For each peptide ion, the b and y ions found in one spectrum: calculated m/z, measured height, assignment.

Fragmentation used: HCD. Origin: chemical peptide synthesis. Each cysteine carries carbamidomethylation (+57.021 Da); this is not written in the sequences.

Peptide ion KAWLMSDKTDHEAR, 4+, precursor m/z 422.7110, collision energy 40
175.119, int 75.94 [y1];
200.139, int 13.85 [b2];
246.156, int 76.68 [y2];
256.632, int 20.40 [y4(2+)];
314.146, int 4.68 [y5(2+)];
364.670, int 11.80 [y6(2+)];
375.199, int 38.27 [y3];
386.219, int 14.40 [b3];
428.717, int 27.90 [y7(2+)];
486.231, int 9.21 [y8(2+)];
499.303, int 31.69 [b4];
512.258, int 100.00 [y4];
529.747, int 23.74 [y9(2+)];
531.276, int 12.24 [b9(2+)];
595.267, int 9.39 [y10(2+)];
627.284, int 44.85 [y5];
728.332, int 81.83 [y6];
856.427, int 14.06 [y7];
971.454, int 6.21 [y8];
1058.486, int 12.11 [y9]

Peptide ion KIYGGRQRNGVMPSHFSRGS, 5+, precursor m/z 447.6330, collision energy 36
106.050, int 17.69 [y1];
163.071, int 1.14 [y2];
242.186, int 4.07 [b2];
277.140, int 4.00 [y5(2+)];
319.172, int 5.10 [y3];
345.670, int 35.45 [y6(2+)];
358.537, int 1.17 [b9(3+)];
377.544, int 1.55 [b10(3+)];
389.186, int 4.48 [y7(2+)];
402.230, int 2.05 [b7(2+)];
406.204, int 48.10 [y4];
410.567, int 3.20 [b11(3+)];
437.712, int 12.99 [y8(2+)];
454.247, int 7.68 [b12(3+)];
503.232, int 6.05 [y9(2+)];
515.609, int 3.60 [b14(3+)];
537.302, int 6.15 [b9(2+)];
553.273, int 100.00 [y5];
561.295, int 3.99 [b15(3+)];
610.636, int 3.62 [y17(3+)];
615.347, int 3.90 [b11(2+)];
639.328, int 3.97 [b17(3+)];
664.990, int 3.21 [y18(3+)];
680.867, int 5.12 [b12(2+)];
690.332, int 10.47 [y6];
710.369, int 3.86 [b19(3+)];
777.364, int 5.51 [y7];
874.417, int 4.22 [y8]

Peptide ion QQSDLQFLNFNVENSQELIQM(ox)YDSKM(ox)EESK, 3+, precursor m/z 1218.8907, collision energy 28
147.113, int 34.86 [y1];
234.145, int 57.86 [y2];
257.124, int 100.00 [b2];
363.187, int 40.84 [y3];
459.183, int 30.96 [b4];
492.230, int 24.60 [y4];
572.267, int 79.79 [b5];
639.265, int 49.61 [y5];
640.263, int 29.52 [y10(2+)];
700.326, int 43.46 [b6];
767.360, int 28.25 [y6];
817.376, int 29.03 [y13(2+)];
847.394, int 35.52 [b7];
854.392, int 91.55 [y7];
960.479, int 33.35 [b8];
969.419, int 57.23 [y8];
989.443, int 19.93 [y16(2+)];
1046.464, int 24.10 [y17(2+)];
1132.483, int 69.24 [y9];
1160.520, int 48.85 [y19(2+)];
1217.541, int 41.60 [y20(2+)];
1291.075, int 39.16 [y21(2+)];
1348.097, int 31.13 [y22(2+)];
1404.639, int 50.98 [y23(2+)];
1407.577, int 64.36 [y11];
1520.661, int 40.60 [y12]

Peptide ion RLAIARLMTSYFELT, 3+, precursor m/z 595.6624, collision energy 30
120.066, int 11.58 [y1];
233.150, int 6.46 [y2];
341.230, int 0.49 [b3];
362.192, int 0.31 [y3];
463.292, int 0.52 [b8(2+)];
513.816, int 0.73 [b9(2+)];
557.332, int 4.39 [b10(2+)];
638.863, int 22.23 [b11(2+)];
712.398, int 23.03 [b12(2+)];
776.919, int 100.00 [b13(2+)];
833.461, int 14.06 [b14(2+)]